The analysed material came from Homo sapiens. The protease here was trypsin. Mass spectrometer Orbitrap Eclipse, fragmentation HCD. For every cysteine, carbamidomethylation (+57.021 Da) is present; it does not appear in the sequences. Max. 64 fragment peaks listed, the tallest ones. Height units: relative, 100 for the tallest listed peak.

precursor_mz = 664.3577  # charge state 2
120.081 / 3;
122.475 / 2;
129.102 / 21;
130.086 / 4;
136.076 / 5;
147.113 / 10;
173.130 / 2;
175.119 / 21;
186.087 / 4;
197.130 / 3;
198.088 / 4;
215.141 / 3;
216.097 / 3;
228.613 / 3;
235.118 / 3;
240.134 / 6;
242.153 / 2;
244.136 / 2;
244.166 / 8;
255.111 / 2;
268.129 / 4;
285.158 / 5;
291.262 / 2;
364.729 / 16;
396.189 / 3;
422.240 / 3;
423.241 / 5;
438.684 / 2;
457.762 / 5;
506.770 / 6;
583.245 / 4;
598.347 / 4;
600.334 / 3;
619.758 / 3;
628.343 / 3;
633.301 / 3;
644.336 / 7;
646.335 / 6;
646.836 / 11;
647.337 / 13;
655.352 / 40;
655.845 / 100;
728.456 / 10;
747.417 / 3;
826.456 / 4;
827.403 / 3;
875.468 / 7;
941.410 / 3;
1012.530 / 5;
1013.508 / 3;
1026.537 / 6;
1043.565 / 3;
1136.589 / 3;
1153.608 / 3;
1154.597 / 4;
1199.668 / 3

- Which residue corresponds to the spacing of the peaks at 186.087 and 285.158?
  Difference 99.071, in line with valine (V) (residue mass 99.068).

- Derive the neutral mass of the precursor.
  1326.701 Da, calculated as (m/z − 1.00728) × 2.

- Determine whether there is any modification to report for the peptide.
  None.

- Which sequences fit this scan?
  1. QGVEADINGLRR (confidence 99%)

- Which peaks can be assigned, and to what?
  {"175.12": "y1", "186.09": "b2", "268.13": "b3-NH3", "285.16": "b3", "364.73": "y6^2", "396.19": "b4-H2O", "422.24": "y7^2", "457.76": "y8^2", "583.25": "b6-NH3", "598.35": "y5-NH3", "600.33": "y11^2", "655.35": "parent-H2O^2", "655.85": "parent-NH3^2", "728.46": "y6", "826.46": "y7-NH3", "827.40": "b8", "1026.54": "y9-NH3", "1043.57": "y9", "1136.59": "b11-NH3", "1153.61": "b11", "1199.67": "y11"}

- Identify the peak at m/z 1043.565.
  You are looking at y9 at m/z 1043.565, which corresponds to the last 9 residues (EADINGLRR), charge 1+.